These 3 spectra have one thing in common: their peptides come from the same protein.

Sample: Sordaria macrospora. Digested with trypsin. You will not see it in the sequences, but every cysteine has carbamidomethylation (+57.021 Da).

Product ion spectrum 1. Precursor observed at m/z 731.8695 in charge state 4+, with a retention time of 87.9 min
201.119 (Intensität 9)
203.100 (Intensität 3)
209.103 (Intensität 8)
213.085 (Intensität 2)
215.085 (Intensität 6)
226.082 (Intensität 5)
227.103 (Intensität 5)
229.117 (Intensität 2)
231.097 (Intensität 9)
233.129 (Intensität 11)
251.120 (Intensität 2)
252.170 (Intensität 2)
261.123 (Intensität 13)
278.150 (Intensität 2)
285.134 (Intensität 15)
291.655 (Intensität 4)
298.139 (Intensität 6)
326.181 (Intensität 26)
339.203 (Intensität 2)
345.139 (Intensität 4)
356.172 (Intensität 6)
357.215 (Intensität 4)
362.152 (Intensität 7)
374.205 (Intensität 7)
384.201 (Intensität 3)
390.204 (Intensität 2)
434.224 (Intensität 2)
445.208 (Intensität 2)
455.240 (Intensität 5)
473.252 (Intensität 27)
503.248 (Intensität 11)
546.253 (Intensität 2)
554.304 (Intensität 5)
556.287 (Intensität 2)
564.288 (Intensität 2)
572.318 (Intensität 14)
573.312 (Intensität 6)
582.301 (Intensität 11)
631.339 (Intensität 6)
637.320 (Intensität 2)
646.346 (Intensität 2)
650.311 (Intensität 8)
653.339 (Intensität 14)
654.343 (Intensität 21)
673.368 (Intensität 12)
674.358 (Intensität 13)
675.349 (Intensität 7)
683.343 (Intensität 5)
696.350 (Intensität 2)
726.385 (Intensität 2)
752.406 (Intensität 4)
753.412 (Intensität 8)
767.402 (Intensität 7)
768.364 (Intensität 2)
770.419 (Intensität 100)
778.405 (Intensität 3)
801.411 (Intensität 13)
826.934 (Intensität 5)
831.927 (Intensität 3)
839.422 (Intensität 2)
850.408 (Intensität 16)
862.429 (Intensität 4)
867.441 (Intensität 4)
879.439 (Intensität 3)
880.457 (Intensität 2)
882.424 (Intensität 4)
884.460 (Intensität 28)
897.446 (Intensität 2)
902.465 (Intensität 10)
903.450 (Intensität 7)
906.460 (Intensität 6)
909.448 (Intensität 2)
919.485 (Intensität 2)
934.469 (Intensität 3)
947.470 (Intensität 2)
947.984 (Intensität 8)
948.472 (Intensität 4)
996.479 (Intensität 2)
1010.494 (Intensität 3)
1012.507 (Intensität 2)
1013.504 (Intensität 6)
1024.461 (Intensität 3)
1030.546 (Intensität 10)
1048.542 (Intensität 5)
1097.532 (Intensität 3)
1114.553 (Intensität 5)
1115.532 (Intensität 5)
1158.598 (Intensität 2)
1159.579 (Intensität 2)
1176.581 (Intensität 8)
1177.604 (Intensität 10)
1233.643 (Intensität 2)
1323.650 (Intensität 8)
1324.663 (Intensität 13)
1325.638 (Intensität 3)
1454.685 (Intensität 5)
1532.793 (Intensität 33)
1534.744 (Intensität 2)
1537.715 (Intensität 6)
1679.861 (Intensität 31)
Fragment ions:
770.42	y7
1532.79	b13
1679.86	b14
884.46	y8
473.25	y4
326.18	y3
654.34	b6
285.13	internal FH
653.34	internal PTVFHA
572.32	y5
261.12	internal PY
801.41	b7
673.37	y6
503.25	internal PYLE
233.13	internal PY-28
582.30	internal PTVFH
902.47	b8
1030.55	b9
231.10	internal TE
209.10	internal HA
374.21	internal PYL
1013.50	y9
298.14	internal PEA
356.17	internal FHA
1114.55	y10
227.10	internal PE
455.24	y4-18
345.14	internal TEN
752.41	y7-18
867.44	y8-17
357.22	b3
831.93	b14-17^2
1097.53	y10-17
384.20	internal VFH
203.10	internal TE-28
897.45	b15-17^2
339.20	b3-18
546.25	internal PEAFT
434.22	y8-17^2
445.21	internal PEAF
213.09	internal TE-18
637.32	b6-17
229.12	b2
390.20	internal LEF
947.47	b16-18^2
996.48	y9-17
Best candidate: DLKPEAFTKPYLEFMTENPTVFHAV - 0.99

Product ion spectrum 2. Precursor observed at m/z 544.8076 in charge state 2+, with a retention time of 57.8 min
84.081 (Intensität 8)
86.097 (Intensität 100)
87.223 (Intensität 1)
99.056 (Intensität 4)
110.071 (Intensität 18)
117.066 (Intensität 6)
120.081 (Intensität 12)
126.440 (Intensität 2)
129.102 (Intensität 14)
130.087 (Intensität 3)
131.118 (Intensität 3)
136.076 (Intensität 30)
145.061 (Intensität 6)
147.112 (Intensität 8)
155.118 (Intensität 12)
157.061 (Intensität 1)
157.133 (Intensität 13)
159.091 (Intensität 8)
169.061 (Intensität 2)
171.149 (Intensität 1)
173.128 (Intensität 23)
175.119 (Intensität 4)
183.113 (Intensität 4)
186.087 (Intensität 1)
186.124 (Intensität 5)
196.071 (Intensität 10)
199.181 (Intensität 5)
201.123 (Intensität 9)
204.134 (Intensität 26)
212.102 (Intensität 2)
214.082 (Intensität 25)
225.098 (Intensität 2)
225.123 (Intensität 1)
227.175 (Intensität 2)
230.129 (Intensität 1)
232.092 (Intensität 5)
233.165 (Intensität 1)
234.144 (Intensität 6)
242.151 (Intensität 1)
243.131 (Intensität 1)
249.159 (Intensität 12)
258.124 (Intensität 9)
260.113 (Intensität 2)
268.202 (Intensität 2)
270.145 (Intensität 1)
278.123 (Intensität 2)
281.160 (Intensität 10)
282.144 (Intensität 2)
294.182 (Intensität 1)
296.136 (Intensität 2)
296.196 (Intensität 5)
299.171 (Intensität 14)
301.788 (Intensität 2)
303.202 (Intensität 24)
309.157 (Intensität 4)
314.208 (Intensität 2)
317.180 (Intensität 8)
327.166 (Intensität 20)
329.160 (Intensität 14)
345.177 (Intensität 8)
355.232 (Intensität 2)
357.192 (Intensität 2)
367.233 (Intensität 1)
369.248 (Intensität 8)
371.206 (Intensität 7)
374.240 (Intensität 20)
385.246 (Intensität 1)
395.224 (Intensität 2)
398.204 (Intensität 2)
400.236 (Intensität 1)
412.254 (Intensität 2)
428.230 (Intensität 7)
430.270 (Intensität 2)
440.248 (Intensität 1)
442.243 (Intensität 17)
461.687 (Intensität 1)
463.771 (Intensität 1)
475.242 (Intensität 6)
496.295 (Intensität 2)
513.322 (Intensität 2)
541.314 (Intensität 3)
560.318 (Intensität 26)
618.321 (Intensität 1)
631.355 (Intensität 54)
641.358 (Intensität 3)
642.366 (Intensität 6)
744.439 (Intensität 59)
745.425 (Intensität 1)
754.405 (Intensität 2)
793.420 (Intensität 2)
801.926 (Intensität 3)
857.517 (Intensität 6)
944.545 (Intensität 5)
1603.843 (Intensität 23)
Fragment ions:
86.10	Imm-L/I
744.44	y7
631.36	y6
560.32	y5
204.13	y2
214.08	b3-18
303.20	y3
173.13	internal SI-28
327.17	b4-18
374.24	y4
442.24	internal IAWA
329.16	internal AWA
129.10	y1-18
258.12	internal AW
201.12	internal SI
317.18	a4
147.11	y1
159.09	Imm-W
345.18	b4
84.08	Imm-K-17
371.21	internal IAW
428.23	internal AWAV
857.52	y8
145.06	b2
117.07	a2
186.12	y2-18
232.09	b3
199.18	internal II-28
296.20	internal SII-18
183.11	internal SI-18
130.09	y1-17
357.19	internal WAV
227.18	internal II
314.21	internal SII
463.77	y9-18^2
230.13	internal AW-28
385.25	internal SIIA
440.25	b5-18
Best candidate: GSSIIAWAVGK - 0.99

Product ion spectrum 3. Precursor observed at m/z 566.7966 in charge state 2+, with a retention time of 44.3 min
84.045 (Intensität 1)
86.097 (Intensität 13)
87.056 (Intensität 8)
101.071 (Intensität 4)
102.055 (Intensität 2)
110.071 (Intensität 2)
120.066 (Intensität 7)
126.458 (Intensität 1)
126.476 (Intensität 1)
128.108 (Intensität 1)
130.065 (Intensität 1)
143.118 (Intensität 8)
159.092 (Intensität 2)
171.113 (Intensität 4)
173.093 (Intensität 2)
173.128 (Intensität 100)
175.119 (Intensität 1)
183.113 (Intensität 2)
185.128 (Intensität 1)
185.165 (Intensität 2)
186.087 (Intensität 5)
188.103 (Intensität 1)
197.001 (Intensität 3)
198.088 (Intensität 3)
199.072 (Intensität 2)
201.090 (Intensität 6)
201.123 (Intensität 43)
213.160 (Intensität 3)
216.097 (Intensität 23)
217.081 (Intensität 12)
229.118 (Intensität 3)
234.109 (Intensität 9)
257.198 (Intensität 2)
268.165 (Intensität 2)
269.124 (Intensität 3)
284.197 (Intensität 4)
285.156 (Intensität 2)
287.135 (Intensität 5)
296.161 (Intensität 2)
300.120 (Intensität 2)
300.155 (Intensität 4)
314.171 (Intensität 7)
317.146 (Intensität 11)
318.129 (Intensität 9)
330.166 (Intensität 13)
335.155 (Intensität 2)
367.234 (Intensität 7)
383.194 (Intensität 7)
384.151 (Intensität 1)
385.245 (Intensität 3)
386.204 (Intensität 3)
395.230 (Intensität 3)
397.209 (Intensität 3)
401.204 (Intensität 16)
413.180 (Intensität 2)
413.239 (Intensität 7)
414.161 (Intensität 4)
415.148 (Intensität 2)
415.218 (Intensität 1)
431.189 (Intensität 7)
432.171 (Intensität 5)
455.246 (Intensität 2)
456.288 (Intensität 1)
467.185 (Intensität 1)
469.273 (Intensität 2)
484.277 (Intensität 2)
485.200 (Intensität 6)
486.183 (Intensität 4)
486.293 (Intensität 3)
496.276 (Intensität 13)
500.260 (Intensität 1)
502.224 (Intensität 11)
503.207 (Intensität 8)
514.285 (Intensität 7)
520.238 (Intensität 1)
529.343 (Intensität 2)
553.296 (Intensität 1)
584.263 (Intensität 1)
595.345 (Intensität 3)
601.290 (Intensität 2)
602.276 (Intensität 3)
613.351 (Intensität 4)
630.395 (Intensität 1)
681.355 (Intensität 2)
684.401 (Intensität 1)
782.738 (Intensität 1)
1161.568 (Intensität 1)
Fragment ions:
173.13	a2
201.12	b2
216.10	y2-18
401.20	b4
86.10	Imm-L/I
330.17	b3
496.28	b5-18
217.08	y2-17
502.22	y5-18
317.15	y3-18
318.13	y3-17
234.11	y2
503.21	y5-17
143.12	internal VA-28
87.06	Imm-N
314.17	internal EAL
514.29	b5
120.07	y1
383.19	b4-18
431.19	y4-18
413.24	internal VEAL
186.09	internal AN
287.14	internal ANT
432.17	y4-17
300.16	internal VEA
613.35	b6
284.20	internal ALV
171.11	internal VA
595.35	b6-18
269.12	internal ANT-18
229.12	internal VE
213.16	internal LV
486.29	a5
602.28	y6-17
386.20	internal VANT
285.16	internal VAN
102.06	y1-18
183.11	b2-18
335.16	y3
296.16	internal EAL-18
185.17	internal LV-28
601.29	y6-18
84.05	Imm-E-18
684.40	b7
520.24	y5
185.13	internal AL
Best candidate: TVEALVANTNT - 0.99

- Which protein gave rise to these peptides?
  Vacuolar aminopeptidase 1 (SMACR_04402, A0A8S8ZKZ4).

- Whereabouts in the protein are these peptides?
  DLKPEAFTKPYLEFMTENPTVFHAV (55-79), GSSIIAWAVGK (116-126), TVEALVANTNT (369-379).

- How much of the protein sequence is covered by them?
  Together they cover 47 out of 486 residues (10%).